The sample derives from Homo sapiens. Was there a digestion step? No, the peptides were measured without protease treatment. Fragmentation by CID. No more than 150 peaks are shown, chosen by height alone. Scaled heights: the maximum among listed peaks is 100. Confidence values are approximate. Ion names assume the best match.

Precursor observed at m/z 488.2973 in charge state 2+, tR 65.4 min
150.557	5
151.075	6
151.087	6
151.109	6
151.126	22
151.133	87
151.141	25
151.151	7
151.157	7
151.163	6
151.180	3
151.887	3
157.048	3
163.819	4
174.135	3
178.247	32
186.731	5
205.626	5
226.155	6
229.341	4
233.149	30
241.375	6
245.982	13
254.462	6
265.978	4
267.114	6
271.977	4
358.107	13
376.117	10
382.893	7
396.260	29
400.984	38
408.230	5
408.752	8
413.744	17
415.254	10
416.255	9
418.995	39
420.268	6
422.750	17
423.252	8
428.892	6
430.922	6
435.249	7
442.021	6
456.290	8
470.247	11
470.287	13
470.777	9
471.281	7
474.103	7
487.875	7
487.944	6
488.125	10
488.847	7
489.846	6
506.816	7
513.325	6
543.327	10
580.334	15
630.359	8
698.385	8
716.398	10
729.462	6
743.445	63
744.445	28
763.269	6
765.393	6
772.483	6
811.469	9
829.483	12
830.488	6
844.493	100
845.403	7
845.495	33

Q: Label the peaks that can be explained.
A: 233.149: y2 +TL, 580.334: y5 +FSL, 226.155: b2 +KP, 396.260: b4 +GL, 543.327: b5 +F, 630.359: b6 +S, 743.445: b7 +L, 844.493: b8 +T, 422.750: b8(2+), 415.254: y4-H2O, 829.483: y8-H2O, 413.744: b8-H2O(2+), 423.252: b8(2+)+i, 744.445: b7+i, 830.488: y8-H2O+i, 845.495: b8+i

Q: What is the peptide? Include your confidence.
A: KPGLFSLTL (confident)

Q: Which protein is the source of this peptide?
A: Acid ceramidase (ASAH1, Q13510), residues 215 to 223.

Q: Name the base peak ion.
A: At m/z 844.493: b8, corresponding to the first 8 residues (KPGLFSLT), charge 1+.

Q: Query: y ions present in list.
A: y2 and y5.

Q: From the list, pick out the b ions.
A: b2, b4, b5, b6, b7 and b8.